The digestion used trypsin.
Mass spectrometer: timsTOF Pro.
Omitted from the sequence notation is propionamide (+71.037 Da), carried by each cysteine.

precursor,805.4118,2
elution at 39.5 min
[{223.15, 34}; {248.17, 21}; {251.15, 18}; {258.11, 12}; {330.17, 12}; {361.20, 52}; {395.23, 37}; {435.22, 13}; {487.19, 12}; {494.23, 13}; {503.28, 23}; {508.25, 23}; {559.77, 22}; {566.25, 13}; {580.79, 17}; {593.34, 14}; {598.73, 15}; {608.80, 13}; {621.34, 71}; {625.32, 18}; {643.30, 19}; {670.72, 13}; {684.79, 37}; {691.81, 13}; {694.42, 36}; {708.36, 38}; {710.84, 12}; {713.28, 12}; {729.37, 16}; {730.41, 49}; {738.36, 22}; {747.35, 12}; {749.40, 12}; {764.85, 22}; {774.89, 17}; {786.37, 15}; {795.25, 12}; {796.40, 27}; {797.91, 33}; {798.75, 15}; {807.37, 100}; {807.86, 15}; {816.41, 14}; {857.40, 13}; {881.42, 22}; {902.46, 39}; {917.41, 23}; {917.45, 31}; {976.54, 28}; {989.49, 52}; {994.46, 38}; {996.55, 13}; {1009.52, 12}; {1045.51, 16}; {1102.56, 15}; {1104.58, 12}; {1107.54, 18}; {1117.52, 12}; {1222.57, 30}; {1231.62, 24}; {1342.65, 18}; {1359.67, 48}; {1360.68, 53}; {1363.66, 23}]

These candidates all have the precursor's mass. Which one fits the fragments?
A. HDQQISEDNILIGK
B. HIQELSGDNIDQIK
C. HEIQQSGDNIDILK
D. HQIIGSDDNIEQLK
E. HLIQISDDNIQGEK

Option B, HIQELSGDNIDQIK.

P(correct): 99%
Ions assigned: 621.34 b5, 1360.68 y12 13C, 989.49 y9, 361.20 b3-H2O, 730.41 y6, 1359.67 y12, 902.46 y8, 994.46 b9, 708.36 b6, 223.15 a2, 1222.57 b11, 796.40 precursor-H2O 2+, 1231.62 y11, 508.25 b4, 503.28 y4, 251.15 b2, 1342.65 y12-NH3, 1107.54 b10, 1102.56 y10, 593.34 a5, 330.17 int ELS